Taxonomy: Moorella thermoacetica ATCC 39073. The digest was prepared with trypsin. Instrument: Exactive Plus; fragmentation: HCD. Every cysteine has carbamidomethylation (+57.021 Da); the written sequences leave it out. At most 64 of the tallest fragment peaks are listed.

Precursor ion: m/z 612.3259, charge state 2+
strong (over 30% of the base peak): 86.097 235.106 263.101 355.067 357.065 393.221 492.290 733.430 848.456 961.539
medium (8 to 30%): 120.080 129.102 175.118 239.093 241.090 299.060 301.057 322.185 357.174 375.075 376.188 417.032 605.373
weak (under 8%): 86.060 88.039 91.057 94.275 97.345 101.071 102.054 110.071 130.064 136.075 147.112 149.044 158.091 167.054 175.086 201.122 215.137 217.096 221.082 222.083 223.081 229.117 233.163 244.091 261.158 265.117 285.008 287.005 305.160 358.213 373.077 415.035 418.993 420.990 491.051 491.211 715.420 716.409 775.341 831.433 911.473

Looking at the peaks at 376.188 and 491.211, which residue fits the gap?
With a residue mass of 115.027, aspartate (D) matches the gap of 115.023.

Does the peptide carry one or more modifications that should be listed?
No, nothing to report.

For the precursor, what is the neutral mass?
Neutral mass = 2 × (m/z − 1.00728) = 1222.637 Da.

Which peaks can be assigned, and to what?
175.118 -> y1+ +R, 322.185 -> y2+ +F, 393.221 -> y3+ +A, 492.290 -> y4+ +V, 605.373 -> y5+ +L, 733.430 -> y6+ +Q, 848.456 -> y7+ +D, 961.539 -> y8+ +L, 263.101 -> b2+ +DF, 376.188 -> b3+ +L, 491.211 -> b4+ +D, 158.091 -> y1-NH3+, 305.160 -> y2-NH3+, 716.409 -> y6-NH3+, 88.039 -> a1+, 235.106 -> a2+, 201.122 -> int LD-CO, 229.117 -> int LD, 233.163 -> int FL-CO, 244.091 -> int DQ, 261.158 -> int FL, 357.174 -> int LDQ, 86.097 -> immonium L/I, 101.071 -> immonium Q, 120.080 -> immonium F

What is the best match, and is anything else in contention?
DFLDQLVAFR (99%)

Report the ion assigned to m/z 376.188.
The peak at m/z 376.188 is assigned to b3+, which represents the first 3 residues (DFL), charge 1+.

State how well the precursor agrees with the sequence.
The deviation from the calculated m/z of 612.3246 is +2.1 ppm.

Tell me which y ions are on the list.
y1, y2, y3, y4, y5, y6, y7 and y8.

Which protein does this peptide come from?
Mycofactocin maturase MftC (Moth_1247, Q2RJ28), residues 37 to 46; number of other genes with the same peptide: 2.